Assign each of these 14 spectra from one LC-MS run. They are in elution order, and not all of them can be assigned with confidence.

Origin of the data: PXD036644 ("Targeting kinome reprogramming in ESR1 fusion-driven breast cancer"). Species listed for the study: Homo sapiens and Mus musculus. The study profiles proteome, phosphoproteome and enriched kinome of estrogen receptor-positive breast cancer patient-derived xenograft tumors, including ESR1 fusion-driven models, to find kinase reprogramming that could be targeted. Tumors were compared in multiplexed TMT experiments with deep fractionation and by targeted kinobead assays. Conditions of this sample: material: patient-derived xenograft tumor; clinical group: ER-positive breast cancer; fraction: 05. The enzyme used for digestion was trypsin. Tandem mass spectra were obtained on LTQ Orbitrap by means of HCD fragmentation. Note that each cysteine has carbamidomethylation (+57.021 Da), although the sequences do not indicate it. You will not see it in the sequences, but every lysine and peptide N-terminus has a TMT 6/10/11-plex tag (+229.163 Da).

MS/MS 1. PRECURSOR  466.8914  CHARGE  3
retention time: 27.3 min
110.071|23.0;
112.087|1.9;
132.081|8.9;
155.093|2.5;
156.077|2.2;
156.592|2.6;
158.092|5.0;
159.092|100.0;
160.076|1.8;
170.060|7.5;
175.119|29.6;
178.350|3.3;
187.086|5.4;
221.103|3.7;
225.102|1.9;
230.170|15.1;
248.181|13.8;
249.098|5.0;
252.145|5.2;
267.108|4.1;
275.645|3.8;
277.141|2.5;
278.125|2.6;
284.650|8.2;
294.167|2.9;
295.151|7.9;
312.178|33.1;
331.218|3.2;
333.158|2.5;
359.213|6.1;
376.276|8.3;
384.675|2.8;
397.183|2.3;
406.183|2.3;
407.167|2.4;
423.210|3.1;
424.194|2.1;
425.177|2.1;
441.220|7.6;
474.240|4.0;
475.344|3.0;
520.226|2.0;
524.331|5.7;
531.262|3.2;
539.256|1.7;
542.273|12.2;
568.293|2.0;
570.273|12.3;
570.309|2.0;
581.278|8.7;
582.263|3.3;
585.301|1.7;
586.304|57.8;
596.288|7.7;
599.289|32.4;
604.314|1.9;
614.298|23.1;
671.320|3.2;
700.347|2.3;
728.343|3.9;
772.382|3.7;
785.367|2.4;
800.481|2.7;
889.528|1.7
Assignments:
y1: 175.119
y2: 312.178
y2 2+: 156.592
y3: 441.220
y4: 542.273
y5: 599.289
y6: 785.367
b1: 359.213
b2: 474.240
b3: 531.262
b4: 614.298
y1-NH3: 158.092
y2-H2O: 294.167
y2-NH3: 295.151
y3-H2O: 423.210
y3-NH3: 424.194
y5-H2O: 581.278
y5-NH3: 582.263
y6-NH3 2+: 384.675
b4-H2O: 596.288
a1: 331.218
a4: 586.304
internal-EH-H2O: 249.098
internal-EH: 267.108
internal-GTEH: 425.177
H immonium: 110.071
R-NH3 immonium: 112.087
W immonium: 159.092
whole tag: 230.170
Candidate sequences: {"EDGT[-18.0106]WGTEHR": "high"}
Intensity explained: 75%
Bonds covered: 9 of 9
Neutral mass: 1397.652 Da
Residues the ladder does not order: none

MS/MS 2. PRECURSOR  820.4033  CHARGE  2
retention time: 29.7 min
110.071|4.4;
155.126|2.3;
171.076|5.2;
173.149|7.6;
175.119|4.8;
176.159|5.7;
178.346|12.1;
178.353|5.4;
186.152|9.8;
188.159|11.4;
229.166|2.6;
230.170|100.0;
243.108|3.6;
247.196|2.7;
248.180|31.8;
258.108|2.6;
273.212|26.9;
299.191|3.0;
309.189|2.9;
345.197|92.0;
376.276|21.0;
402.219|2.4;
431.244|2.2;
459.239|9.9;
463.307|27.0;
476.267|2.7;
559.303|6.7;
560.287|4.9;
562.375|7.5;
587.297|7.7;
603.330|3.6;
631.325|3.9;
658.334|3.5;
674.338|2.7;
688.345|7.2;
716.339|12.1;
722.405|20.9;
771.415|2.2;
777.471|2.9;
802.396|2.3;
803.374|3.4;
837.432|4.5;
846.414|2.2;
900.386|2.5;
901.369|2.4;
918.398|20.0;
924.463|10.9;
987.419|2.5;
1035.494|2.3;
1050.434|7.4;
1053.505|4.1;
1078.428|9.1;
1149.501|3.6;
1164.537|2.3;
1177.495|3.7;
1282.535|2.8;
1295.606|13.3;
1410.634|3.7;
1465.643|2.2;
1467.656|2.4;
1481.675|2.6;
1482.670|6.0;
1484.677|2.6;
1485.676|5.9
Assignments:
y1: 376.276
y2: 463.307
y3: 562.375
y4: 722.405
y5: 837.432
y6: 924.463
y7: 1053.505
y9: 1295.606
b1: 345.197
b2: 459.239
b3: 587.297
b4: 716.339
b5: 803.374
b6: 918.398
b7: 1078.428
b8: 1177.495
y7-H2O: 1035.494
y8-NH3: 1164.537
b6-H2O: 900.386
b6-NH3: 901.369
a2: 431.244
a3: 559.303
a4: 688.345
a7: 1050.434
a8: 1149.501
internal-NQ: 243.108
internal-QE: 258.108
whole tag: 230.170
Candidate sequences: {"N[+0.9840]NQESDCVSK": "very high"}
Intensity explained: 67%
Bonds covered: 9 of 9
Neutral mass: 1638.792 Da
Residues the ladder does not order: none

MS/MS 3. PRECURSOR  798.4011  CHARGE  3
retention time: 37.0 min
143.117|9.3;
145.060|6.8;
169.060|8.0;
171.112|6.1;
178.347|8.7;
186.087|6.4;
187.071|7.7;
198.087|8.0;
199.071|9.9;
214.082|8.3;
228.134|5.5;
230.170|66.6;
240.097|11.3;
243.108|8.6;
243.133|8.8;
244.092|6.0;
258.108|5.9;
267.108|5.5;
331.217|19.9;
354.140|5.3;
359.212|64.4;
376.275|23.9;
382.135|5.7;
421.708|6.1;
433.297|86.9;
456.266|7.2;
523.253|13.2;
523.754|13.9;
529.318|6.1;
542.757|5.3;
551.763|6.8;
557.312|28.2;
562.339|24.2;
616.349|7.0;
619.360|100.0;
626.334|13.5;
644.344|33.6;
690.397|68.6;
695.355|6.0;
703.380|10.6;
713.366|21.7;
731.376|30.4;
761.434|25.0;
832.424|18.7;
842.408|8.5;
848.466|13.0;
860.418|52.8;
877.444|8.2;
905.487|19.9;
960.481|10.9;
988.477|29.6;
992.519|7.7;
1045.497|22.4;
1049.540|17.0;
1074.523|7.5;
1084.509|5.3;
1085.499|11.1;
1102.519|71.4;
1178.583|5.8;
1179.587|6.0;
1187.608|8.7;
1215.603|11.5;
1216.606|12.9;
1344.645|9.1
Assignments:
y1: 376.275
y2: 433.297
y3: 562.339
y4: 619.360
y5: 690.397
y6: 761.434
y7: 848.466
y8: 905.487
y9: 992.519
y10: 1049.540
y11: 1178.583
b1: 359.212
b2: 456.266
b3: 557.312
b4: 644.344
b5: 731.376
b6: 860.418
b7: 988.477
b8: 1045.497
b9: 1102.519
b10: 1215.603
b11: 1344.645
b4-H2O: 626.334
b5-H2O: 713.366
b6-H2O: 842.408
b9-H2O: 1084.509
b9-NH3: 1085.499
a1: 331.217
a3: 529.318
a4: 616.349
a5: 703.380
a6: 832.424
a7: 960.481
a9: 1074.523
a10: 1187.608
internal-GL-CO: 143.117
internal-GS: 145.060
internal-EG-H2O: 169.060
internal-GL: 171.112
internal-QG: 186.087
internal-EG: 187.071
internal-GGL: 228.134
internal-EQ-H2O: 240.097
internal-QGG: 243.108
internal-LE: 243.133
internal-GEG: 244.092
internal-EQ: 258.108
whole tag: 230.170
y11 isotope: 1179.587
b10 isotope: 1216.606
Candidate sequences: {"EPTSSEQGGLEGSGSAAGEGK": "very high"}
Intensity explained: 91%
Bonds covered: 20 of 20
Neutral mass: 2392.181 Da
Residues the ladder does not order: none

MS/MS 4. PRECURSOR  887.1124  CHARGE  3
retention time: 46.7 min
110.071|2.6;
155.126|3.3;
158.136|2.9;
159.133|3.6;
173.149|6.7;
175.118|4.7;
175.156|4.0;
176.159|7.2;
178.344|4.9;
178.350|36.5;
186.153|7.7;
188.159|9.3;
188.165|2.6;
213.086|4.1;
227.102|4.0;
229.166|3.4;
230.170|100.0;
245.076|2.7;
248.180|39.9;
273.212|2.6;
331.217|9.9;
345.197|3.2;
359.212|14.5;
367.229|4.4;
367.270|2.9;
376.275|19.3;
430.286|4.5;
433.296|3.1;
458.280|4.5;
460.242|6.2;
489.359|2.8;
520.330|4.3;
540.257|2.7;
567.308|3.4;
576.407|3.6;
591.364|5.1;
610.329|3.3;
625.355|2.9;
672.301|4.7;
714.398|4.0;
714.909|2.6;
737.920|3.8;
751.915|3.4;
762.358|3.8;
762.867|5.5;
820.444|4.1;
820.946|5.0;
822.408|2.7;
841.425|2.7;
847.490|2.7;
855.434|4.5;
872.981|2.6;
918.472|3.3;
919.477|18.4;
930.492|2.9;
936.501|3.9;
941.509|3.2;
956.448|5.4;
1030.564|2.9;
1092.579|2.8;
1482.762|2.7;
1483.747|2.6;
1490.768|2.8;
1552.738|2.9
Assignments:
y1: 376.275
y2: 433.296
y3: 520.330
y4: 591.364
b1: 367.229
b3: 567.308
b11 2+: 762.867
H immonium: 110.071
whole tag: 230.170
Candidate sequences: {"HAEQ[+0.9840]ERDELADEITNSASGK": "very low", "HAEQERDELADEITN[+0.9840]SASGK": "very low", "HAEQERDELADEITNSASGK at M+1": "very low"}
Neutral mass: 2658.315 Da

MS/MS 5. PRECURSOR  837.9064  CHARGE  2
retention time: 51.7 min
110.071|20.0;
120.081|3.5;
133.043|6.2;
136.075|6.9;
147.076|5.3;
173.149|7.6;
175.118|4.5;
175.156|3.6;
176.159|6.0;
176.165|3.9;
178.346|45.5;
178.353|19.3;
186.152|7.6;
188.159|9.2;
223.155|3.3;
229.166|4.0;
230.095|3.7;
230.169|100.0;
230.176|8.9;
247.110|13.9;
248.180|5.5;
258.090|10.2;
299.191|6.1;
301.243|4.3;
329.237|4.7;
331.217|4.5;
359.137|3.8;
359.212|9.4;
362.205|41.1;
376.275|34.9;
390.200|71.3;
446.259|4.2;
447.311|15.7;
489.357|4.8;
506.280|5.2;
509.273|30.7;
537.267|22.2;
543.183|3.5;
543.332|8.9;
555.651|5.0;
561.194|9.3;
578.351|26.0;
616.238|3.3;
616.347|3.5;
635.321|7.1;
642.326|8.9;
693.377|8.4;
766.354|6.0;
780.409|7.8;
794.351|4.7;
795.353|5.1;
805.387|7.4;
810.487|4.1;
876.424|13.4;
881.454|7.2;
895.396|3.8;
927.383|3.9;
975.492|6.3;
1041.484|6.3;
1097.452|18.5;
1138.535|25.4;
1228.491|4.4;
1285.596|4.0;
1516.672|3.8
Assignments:
y1: 376.275
y2: 447.311
y3: 578.351
y4: 693.377
y5: 780.409
y6: 881.454
y7: 1041.484
y8: 1138.535
y9: 1285.596
b1: 390.200
b2: 537.267
b4: 794.351
b5: 895.396
b7: 1097.452
b8: 1228.491
a1: 362.205
a2: 509.273
a4: 766.354
internal-PC-CO: 230.095
internal-PC: 258.090
internal-PCT: 359.137
internal-PCTSD: 561.194
F immonium: 120.081
C(cam) immonium: 133.043
whole tag: 230.169
Candidate sequences: {"CFPCTSDMAK": "very high"}
Intensity explained: 61%
Bonds covered: 9 of 9
Neutral mass: 1673.798 Da
Residues the ladder does not order: none

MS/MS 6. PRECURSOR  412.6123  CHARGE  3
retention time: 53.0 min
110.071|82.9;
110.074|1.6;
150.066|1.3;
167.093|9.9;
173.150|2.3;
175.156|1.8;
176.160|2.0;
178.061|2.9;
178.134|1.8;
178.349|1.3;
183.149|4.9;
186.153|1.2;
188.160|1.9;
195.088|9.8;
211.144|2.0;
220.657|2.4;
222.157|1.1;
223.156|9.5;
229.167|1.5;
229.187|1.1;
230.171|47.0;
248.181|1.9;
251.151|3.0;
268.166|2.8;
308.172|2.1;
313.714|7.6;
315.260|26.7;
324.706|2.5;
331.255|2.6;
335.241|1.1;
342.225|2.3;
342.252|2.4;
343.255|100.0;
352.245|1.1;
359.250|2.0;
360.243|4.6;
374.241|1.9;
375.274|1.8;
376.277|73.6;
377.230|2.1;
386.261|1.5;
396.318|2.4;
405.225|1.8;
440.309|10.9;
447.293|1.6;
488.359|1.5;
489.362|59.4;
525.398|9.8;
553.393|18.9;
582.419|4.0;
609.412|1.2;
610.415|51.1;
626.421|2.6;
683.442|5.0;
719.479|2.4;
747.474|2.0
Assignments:
y1: 376.277
y2: 489.362
y3: 626.421
y3 2+: 313.714
y4: 683.442
y4 2+: 342.225
y6 2+: 447.293
b1: 343.255
b2: 440.309
b3: 553.393
b4: 610.415
b5: 747.474
b5 2+: 374.241
y1-NH3: 359.250
a1: 315.260
a3: 525.398
a4: 582.419
a5: 719.479
internal-GH-CO: 167.093
internal-PL-CO: 183.149
internal-GH: 195.088
internal-PL: 211.144
internal-HI-CO: 223.156
internal-HI: 251.151
internal-PLG: 268.166
internal-LGH: 308.172
internal-PLGH: 405.225
H immonium: 110.071
whole tag: 230.171
Candidate sequences: {"LPLGHIK": "very high"}
Intensity explained: 92%
Bonds covered: 6 of 6
Neutral mass: 1234.815 Da
Residues the ladder does not order: none

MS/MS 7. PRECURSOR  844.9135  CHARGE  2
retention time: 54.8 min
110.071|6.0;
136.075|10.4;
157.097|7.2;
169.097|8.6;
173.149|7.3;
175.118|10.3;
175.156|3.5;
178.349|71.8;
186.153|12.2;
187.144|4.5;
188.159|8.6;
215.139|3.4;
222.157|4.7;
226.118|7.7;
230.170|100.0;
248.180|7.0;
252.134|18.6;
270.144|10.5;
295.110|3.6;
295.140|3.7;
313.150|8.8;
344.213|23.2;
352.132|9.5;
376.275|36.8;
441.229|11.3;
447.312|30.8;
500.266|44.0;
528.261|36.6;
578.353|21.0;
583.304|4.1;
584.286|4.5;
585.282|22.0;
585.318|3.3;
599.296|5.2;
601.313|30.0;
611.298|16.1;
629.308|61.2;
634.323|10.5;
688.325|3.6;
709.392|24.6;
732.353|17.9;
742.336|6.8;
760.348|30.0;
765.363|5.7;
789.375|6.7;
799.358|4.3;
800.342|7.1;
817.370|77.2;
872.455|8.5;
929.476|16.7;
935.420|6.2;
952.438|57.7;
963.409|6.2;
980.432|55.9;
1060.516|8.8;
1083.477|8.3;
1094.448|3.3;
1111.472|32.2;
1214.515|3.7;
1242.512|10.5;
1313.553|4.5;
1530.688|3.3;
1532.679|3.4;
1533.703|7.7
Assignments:
y1: 376.275
y2: 447.312
y3: 578.353
y4: 709.392
y5: 872.455
y6: 929.476
y7: 1060.516
b2: 441.229
b3: 528.261
b4: 629.308
b5: 760.348
b6: 817.370
b7: 980.432
b8: 1111.472
b9: 1242.512
b10: 1313.553
b4-H2O: 611.298
b5-H2O: 742.336
b6-H2O: 799.358
b6-NH3: 800.342
b7-NH3: 963.409
b8-NH3: 1094.448
a3: 500.266
a4: 601.313
a5: 732.353
a6: 789.375
a7: 952.438
a8: 1083.477
a9: 1214.515
internal-YM: 295.110
internal-MGY: 352.132
Y immonium: 136.075
whole tag: 230.170
Candidate sequences: {"D[-18.0106]NSTMGYMMAK": "high"}
Intensity explained: 72%
Bonds covered: 9 of 10
Neutral mass: 1687.812 Da
Residues the ladder does not order: D1-N2

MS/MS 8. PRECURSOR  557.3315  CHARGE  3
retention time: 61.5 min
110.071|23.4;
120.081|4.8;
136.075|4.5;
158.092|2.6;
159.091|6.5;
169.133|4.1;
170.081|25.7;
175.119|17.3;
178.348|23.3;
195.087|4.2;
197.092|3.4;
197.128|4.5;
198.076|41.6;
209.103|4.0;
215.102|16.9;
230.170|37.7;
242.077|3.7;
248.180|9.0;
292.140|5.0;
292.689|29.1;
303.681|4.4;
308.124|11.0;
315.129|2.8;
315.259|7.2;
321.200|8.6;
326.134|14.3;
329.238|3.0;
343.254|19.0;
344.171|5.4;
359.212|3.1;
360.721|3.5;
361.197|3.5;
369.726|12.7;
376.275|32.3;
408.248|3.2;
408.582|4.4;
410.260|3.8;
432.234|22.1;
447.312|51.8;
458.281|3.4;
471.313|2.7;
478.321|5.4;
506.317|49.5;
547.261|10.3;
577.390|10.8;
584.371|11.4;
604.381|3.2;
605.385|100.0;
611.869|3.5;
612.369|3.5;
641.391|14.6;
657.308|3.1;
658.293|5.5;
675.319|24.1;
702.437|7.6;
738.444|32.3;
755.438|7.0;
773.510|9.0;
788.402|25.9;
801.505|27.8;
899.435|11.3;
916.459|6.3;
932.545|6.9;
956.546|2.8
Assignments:
y1: 376.275
y2: 447.312
y3: 584.371
y3 2+: 292.689
y4: 641.391
y4 2+: 321.200
y5: 738.444
y5 2+: 369.726
b1: 343.254
b2: 506.317
b3: 605.385
b4: 702.437
b5: 801.505
b6: 932.545
a1: 315.259
a2: 478.321
a3: 577.390
a5: 773.510
internal-VP-CO: 169.133
internal-GH: 195.087
internal-VP: 197.128
internal-HA: 209.103
internal-PGH: 292.140
H immonium: 110.071
Y immonium: 136.075
whole tag: 230.170
Candidate sequences: {"LYVPVMPGHAK": "very high"}
Intensity explained: 60%
Bonds covered: 10 of 10
Neutral mass: 1668.973 Da
Residues the ladder does not order: none

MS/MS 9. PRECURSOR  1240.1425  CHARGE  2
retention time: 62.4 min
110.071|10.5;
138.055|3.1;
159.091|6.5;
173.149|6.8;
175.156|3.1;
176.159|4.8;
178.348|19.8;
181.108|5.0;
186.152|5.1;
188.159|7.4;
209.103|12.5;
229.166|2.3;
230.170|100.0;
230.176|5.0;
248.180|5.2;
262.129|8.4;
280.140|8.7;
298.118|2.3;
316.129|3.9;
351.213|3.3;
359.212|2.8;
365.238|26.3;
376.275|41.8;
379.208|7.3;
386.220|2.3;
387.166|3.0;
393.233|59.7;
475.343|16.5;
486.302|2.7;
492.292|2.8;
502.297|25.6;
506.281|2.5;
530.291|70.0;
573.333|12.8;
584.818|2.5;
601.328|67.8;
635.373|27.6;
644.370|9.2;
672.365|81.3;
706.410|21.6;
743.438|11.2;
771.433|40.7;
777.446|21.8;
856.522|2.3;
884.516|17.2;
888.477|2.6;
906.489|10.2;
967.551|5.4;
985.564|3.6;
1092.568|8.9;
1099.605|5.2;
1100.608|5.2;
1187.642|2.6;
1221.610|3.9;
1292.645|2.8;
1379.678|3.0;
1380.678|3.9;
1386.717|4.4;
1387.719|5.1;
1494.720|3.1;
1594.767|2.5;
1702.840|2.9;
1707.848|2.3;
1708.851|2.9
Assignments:
y1: 376.275
y2: 475.343
y3: 635.373
y4: 706.410
y5: 777.446
y6: 906.489
y7: 1092.568
y8: 1221.610
y9: 1292.645
y10: 1379.678
y12: 1594.767
y13: 1707.848
b1: 393.233
b2: 530.291
b3: 601.328
b4: 672.365
b5: 771.433
b6: 884.516
b7: 985.564
b8: 1099.605
b11: 1386.717
y6-H2O: 888.477
b7-H2O: 967.551
b9-H2O 2+: 584.818
a1: 365.238
a2: 502.297
a3: 573.333
a4: 644.370
a5: 743.438
a6: 856.522
internal-HA-CO: 181.108
internal-HA: 209.103
internal-HAA: 280.140
internal-EW-H2O: 298.118
internal-EW: 316.129
internal-HAAV: 379.208
internal-AEW: 387.166
H immonium: 110.071
W immonium: 159.091
whole tag: 230.170
b8 isotope: 1100.608
y10 isotope: 1380.678
b11 isotope: 1387.719
y13 isotope: 1708.851
Candidate sequences: {"YHAAVLTNSAEWEAACVK at M+1": "high"}
Intensity explained: 89%
Bonds covered: 17 of 17
Neutral mass: 2478.270 Da (M+1 peak)
Residues the ladder does not order: none

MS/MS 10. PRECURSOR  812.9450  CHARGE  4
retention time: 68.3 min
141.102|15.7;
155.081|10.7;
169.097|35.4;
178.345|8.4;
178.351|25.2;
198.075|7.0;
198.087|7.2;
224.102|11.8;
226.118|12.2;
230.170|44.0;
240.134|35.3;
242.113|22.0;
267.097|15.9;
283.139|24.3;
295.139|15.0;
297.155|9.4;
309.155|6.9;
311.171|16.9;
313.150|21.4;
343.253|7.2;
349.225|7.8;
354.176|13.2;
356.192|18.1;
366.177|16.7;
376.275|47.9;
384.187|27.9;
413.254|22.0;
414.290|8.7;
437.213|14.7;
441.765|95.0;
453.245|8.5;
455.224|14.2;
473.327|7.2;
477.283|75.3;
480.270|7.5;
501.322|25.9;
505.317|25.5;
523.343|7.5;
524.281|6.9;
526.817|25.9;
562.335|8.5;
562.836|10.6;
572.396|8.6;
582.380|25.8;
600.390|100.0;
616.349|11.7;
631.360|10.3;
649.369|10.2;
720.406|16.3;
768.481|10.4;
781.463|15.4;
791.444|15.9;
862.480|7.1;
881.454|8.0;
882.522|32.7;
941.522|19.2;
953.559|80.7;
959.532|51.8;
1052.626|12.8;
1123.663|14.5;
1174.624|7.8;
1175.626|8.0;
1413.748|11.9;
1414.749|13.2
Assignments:
y1: 376.275
y2: 505.317
b1: 343.253
b2: 414.290
b3: 501.322
b4: 600.390
b6: 768.481
b8: 882.522
b9: 953.559
b10: 1052.626
b11: 1123.663
y3-H2O: 616.349
b4-H2O: 582.380
a3: 473.327
a4: 572.396
internal-PAG: 226.118
internal-AAP: 240.134
internal-AP[+15.9949]G: 242.113
internal-PAGG: 283.139
internal-PAAG: 297.155
internal-AAPA: 311.171
internal-AAP[+15.9949]G: 313.150
internal-PAGGA: 354.176
internal-PAAGS: 384.187
internal-PAGGAV: 453.245
internal-PAAGSA: 455.224
whole tag: 230.170
Candidate sequences: {"LASVPAGGAVAVSAAP[+15.9949]GSAAPAAGSAPAAAEEK": "very low", "LASVPAGGAVAVSAAPGSAAPAAGSAP[+15.9949]AAAEEK": "very low"}
The fragments leave the site open.
Neutral mass: 3247.751 Da

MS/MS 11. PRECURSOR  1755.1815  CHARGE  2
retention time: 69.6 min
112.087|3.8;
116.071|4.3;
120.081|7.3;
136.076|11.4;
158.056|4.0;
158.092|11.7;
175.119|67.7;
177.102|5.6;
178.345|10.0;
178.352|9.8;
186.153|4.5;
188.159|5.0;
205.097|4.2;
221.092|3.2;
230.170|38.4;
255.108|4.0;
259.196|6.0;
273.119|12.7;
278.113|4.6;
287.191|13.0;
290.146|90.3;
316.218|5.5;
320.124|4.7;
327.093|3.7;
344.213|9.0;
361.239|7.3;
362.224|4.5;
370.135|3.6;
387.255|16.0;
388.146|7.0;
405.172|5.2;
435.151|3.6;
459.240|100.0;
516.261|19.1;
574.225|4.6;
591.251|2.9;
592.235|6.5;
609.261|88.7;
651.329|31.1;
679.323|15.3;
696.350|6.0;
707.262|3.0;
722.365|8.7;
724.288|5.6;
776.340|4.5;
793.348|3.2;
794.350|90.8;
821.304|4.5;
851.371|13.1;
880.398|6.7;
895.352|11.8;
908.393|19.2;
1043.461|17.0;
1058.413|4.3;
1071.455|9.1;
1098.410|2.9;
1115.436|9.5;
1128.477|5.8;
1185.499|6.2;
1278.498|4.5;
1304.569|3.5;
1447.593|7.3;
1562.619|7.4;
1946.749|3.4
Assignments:
y1: 175.119
y2: 290.146
y3: 405.172
y5: 609.261
y6: 724.288
y8: 895.352
y9: 1058.413
y10: 1115.436
y11: 1278.498
y17: 1946.749
b1: 287.191
b2: 344.213
b3: 459.240
b4: 516.261
b5: 679.323
b6: 794.350
b7: 851.371
b8: 908.393
b9: 1071.455
b10: 1128.477
b11: 1185.499
b13: 1447.593
b14: 1562.619
y1-NH3: 158.092
y2-NH3: 273.119
y3-NH3: 388.146
y5-H2O: 591.251
y5-NH3: 592.235
y6-NH3: 707.262
y7-NH3: 821.304
y10-NH3: 1098.410
b6-H2O: 776.340
a1: 259.196
a2: 316.218
a5: 651.329
a8: 880.398
a9: 1043.461
internal-GF-CO: 177.102
internal-GF: 205.097
internal-GY: 221.092
internal-YN: 278.113
internal-GFD: 320.124
internal-GFDD: 435.151
R-NH3 immonium: 112.087
F immonium: 120.081
Y immonium: 136.076
whole tag: 230.170
Candidate sequences: {"GGDGYDGGYGGFDDYGGYNNYGYGNDGFDDR at M+1": "high", "GGDGYDGGYGGFDDYGGYNN[+0.9840]YGYGNDGFDDR": "very low", "GGDGYDGGYGGFDDYGGYN[+0.9840]NYGYGNDGFDDR": "very low"}
The extra dalton could be deamidation or an isotope peak.
Intensity explained: 89%
Bonds covered: 22 of 30
Neutral mass: 3508.348 Da (M+1 peak)
Residues the ladder does not order: F12-D13, Y15-N20, G24-N25, G27-F28

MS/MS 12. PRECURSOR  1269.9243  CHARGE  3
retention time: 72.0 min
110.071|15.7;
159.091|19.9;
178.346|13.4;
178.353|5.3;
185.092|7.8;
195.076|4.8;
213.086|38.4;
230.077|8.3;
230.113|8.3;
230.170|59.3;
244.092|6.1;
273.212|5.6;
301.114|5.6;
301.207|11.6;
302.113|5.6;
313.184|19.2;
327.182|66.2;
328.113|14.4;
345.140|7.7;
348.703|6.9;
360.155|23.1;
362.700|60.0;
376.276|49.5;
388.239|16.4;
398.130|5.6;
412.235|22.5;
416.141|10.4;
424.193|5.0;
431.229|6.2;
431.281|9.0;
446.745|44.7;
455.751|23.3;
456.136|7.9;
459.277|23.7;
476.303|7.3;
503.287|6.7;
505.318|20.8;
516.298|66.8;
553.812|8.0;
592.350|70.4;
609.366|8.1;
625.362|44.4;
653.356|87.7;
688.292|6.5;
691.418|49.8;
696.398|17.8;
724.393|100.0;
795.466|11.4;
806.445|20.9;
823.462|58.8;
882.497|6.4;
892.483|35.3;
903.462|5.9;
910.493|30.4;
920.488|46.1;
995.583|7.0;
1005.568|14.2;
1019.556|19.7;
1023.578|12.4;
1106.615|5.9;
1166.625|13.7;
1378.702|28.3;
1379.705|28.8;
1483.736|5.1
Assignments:
y1: 376.276
y2: 505.318
y3: 592.350
y4: 691.418
y5: 806.445
y6: 920.488
y7: 1019.556
y8: 1166.625
y10: 1378.702
b1: 301.207
b2: 388.239
b3: 459.277
b4: 516.298
b5: 653.356
b5 2+: 327.182
b6: 724.393
b6 2+: 362.700
b7: 823.462
b7 2+: 412.235
b8: 910.493
b8 2+: 455.751
b9: 1023.578
y6-NH3: 903.462
b8-H2O: 892.483
b8-H2O 2+: 446.745
b9-H2O: 1005.568
b9-H2O 2+: 503.287
b10-H2O: 1106.615
b10-H2O 2+: 553.812
a1: 273.212
a3: 431.281
a5: 625.362
a6: 696.398
a7: 795.466
a8: 882.497
a9: 995.583
internal-DP-CO: 185.092
internal-DP: 213.086
internal-ND: 230.077
internal-TQ: 230.113
internal-QD: 244.092
internal-DGGA: 301.114
internal-DW: 302.113
internal-DPD: 328.113
internal-TQD: 345.140
internal-PDF: 360.155
internal-QDDG: 416.141
internal-PDFVND: 688.292
H immonium: 110.071
W immonium: 159.091
whole tag: 230.170
y10 isotope: 1379.705
Candidate sequences: {"ASAGHAVSITQDDGGADDWETDPDFVNDVSEK at M+1": "high"}
Intensity explained: 94%
Bonds covered: 18 of 31
Neutral mass: 3806.751 Da (M+1 peak)
Residues the ladder does not order: T10-D22, P23-D24

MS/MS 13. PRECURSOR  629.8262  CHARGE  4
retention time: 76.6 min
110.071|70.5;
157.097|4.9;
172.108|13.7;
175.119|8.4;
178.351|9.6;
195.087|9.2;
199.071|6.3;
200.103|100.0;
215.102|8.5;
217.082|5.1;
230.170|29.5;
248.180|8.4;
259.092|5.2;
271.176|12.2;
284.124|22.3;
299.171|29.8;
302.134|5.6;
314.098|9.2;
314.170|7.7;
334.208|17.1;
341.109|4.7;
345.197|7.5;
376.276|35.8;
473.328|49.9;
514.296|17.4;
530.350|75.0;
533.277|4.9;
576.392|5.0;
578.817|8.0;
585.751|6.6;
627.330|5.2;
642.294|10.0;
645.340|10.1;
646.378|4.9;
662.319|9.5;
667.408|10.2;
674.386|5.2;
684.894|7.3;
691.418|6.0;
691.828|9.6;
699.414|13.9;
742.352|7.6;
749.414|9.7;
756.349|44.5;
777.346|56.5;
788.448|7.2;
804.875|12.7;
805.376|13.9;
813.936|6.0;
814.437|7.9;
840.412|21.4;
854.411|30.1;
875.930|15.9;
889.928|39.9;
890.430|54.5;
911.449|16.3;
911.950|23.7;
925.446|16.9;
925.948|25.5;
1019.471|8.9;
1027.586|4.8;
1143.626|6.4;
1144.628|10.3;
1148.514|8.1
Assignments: no assignments
Candidate sequences: unknown
Neutral mass: 2515.276 Da

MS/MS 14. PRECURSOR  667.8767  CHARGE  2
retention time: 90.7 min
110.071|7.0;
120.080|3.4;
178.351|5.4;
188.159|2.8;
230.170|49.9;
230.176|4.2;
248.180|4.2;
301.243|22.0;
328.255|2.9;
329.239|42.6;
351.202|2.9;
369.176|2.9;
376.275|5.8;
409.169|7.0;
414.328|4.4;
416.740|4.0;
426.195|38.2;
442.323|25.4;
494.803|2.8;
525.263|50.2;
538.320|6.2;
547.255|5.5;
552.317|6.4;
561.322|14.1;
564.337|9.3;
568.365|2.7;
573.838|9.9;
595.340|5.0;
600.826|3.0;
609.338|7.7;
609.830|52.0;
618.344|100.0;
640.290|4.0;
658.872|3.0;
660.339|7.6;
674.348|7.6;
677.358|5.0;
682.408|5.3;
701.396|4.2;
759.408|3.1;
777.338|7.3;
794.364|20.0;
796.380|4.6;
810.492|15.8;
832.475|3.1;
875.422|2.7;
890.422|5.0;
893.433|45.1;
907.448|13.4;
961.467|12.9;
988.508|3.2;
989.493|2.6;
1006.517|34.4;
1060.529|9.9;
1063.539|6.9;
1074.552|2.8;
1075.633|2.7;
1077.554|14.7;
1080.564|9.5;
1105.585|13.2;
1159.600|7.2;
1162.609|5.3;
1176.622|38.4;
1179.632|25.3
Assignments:
y6: 640.290
y8: 796.380
y9: 893.433
y10: 1006.517
b1: 329.239
b2: 442.323
b6: 832.475
y9-H2O: 875.422
y10-H2O: 988.508
y10-NH3: 989.493
a1: 301.243
a2: 414.328
precursor-H2O 2+: 658.872
internal-D[+21.9819]ALS: 409.169
whole tag: 230.170
Candidate sequences: {"VLPGVDALSNV, carrying a sodium ion in place of a proton (+21.982 Da) at an undetermined site": "high"}
Neutral mass: 1333.739 Da